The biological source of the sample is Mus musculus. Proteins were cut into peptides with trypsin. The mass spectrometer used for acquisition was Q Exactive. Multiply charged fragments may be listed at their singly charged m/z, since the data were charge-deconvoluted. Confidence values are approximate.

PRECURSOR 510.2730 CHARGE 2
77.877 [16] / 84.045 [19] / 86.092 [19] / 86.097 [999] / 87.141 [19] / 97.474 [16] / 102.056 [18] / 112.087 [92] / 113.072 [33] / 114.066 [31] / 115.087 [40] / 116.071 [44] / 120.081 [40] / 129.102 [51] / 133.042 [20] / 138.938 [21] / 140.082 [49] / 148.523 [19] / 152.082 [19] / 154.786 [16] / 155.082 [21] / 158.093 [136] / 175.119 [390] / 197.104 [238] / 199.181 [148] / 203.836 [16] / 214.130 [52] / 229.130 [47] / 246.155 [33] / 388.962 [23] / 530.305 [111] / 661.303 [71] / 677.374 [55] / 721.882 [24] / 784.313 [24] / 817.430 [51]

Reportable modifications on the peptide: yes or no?
No, there is none to report.

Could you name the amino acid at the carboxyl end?
Residue: arginine (R).

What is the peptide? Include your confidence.
GREFGNLAR 0.99

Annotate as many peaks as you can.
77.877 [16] [none] / 84.045 [19] [immonium E-18] / 86.092 [19] [none] / 86.097 [999] [immonium L/I] / 87.141 [19] [none] / 97.474 [16] [none] / 102.056 [18] [immonium E] / 112.087 [92] [immonium R-17] / 113.072 [33] [none] / 114.066 [31] [none] / 115.087 [40] [none] / 116.071 [44] [none] / 120.081 [40] [immonium F] / 129.102 [51] [none] / 133.042 [20] [none] / 138.938 [21] [none] / 140.082 [49] [none] / 148.523 [19] [none] / 152.082 [19] [none] / 154.786 [16] [none] / 155.082 [21] [none] / 158.093 [136] [y1-17] / 175.119 [390] [y1] / 197.104 [238] [b2-17] / 199.181 [148] [none] / 203.836 [16] [none] / 214.130 [52] [b2] / 229.130 [47] [y2-17] / 246.155 [33] [y2] / 388.962 [23] [none] / 530.305 [111] [y5] / 661.303 [71] [b6] / 677.374 [55] [y6] / 721.882 [24] [none] / 784.313 [24] [none] / 817.430 [51] [none]

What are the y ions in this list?
y1, y2, y5 and y6.